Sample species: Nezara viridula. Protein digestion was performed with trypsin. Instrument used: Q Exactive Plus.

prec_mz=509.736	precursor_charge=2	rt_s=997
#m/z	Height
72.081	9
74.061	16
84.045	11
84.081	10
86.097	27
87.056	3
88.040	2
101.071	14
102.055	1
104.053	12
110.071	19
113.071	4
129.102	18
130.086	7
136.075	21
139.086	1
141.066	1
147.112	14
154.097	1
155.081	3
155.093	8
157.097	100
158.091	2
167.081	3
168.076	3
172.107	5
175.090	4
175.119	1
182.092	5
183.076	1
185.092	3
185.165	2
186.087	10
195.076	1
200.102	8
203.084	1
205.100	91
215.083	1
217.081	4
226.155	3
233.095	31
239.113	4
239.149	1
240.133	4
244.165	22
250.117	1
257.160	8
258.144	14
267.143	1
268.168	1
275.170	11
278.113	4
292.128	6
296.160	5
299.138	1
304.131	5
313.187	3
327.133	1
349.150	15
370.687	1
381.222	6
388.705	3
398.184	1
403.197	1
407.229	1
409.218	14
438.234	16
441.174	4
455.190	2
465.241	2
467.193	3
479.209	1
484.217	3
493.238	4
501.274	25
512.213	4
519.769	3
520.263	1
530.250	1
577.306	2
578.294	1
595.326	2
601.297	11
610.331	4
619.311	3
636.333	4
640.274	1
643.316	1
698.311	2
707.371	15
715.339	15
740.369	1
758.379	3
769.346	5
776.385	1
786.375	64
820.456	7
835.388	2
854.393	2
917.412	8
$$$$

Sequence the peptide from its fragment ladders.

The 2+ precursor at m/z 509.736 corresponds to a neutral mass of 1017.457 Da.

y series (read from the C-terminus; start 19.018, water plus a proton):
y1 147.112: +128.094 = K
y2 275.170: +128.058 = Q
y3 438.234: +163.064 = Y
y4 601.297: +163.063 = Y
y5 715.339: +114.042 = N
y6 786.375: +71.036 = A
y7 917.412: +131.037 = M
What is left from the last y ion to MH+: 101.05 = T

b-ion series, N-terminus onward, starting at 1.007 (a proton):
b2 233.095: +232.088 = a gap that could be M + T
b3 304.131: +71.036 = A

The peptide TMANYYQK is the match, with a theoretical mass of 1017.459 Da.

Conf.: 99%
Peak assignments: y1 at 147.11, y2 at 275.17, y3 at 438.23, y4 at 601.30, y5 at 715.34, y6 at 786.38, y7 at 917.41, b2 at 233.10, b3 at 304.13, y1-H2O at 129.10, y1-NH3 at 130.09, y2-H2O at 257.16, y2-NH3 at 258.14, y5-NH3 at 698.31, y6-NH3 at 769.35, b2-H2O at 215.08, a1 at 74.06, a2 at 205.10, int. AN-CO at 158.09, int. MA-CO at 175.09, int. AN at 186.09, int. MA at 203.08, int. NY-CO at 250.12, int. NY at 278.11, int. YQ at 292.13, int. YY-CO at 299.14, int. YY at 327.13, int. ANY at 349.15, int. NYY at 441.17, int. YYQ at 455.19, int. ANYY at 512.21, Q-NH3 immonium at 84.05, K-NH3 immonium at 84.08, N immonium at 87.06, Q immonium at 101.07, M immonium at 104.05, Y immonium at 136.08
Another precursor seems to contribute: QAIAQTYPK, charge 2, m/z 510.28; its peaks: b2 at 200.10, y2 at 244.17, b3 at 313.19, y3 at 407.23, y5 at 636.33, y6 at 707.37, y7 at 820.46